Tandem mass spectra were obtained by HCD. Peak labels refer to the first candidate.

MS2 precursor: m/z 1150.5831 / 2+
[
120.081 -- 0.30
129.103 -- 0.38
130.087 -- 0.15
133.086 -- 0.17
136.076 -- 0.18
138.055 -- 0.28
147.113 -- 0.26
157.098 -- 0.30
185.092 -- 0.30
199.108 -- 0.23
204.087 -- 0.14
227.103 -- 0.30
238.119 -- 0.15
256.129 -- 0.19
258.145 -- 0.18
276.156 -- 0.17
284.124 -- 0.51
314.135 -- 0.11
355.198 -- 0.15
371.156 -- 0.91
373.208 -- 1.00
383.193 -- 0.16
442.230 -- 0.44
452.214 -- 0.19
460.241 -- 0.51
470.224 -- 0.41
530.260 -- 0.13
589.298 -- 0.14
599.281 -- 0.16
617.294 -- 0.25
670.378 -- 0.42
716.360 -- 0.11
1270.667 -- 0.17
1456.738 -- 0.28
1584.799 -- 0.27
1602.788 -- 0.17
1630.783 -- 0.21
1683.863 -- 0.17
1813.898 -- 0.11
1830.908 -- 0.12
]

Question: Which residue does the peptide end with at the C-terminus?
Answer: Residue: lysine (K).

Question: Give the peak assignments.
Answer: 120.081 [F immonium]; 129.103 [y1-H2O]; 130.087 [y1-NH3]; 147.113 [y1]; 157.098 [a2]; 185.092 [b2]; 199.108 [internal PE-CO]; 227.103 [internal PE]; 238.119 [b3-H2O]; 256.129 [b3]; 258.145 [y2-H2O]; 276.156 [y2]; 284.124 [internal PAD]; 314.135 [internal SPE]; 355.198 [y3-H2O]; 371.156 [b4]; 373.208 [y3]; 383.193 [internal PADV]; 442.230 [y4-H2O]; 452.214 [b5-H2O]; 460.241 [y4]; 470.224 [b5]; 530.260 [internal PADVF]; 589.298 [a6]; 599.281 [b6-H2O]; 617.294 [b6]; 670.378 [y6]; 716.360 [b7]; 1270.667 [y11]; 1456.738 [y12]; 1584.799 [y13]; 1602.788 [a14]; 1630.783 [b14]; 1683.863 [y14]; 1813.898 [y15-NH3]

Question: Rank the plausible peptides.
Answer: SPADVFVQWMQRGQPLSPEK
Estimated confidence: 0.99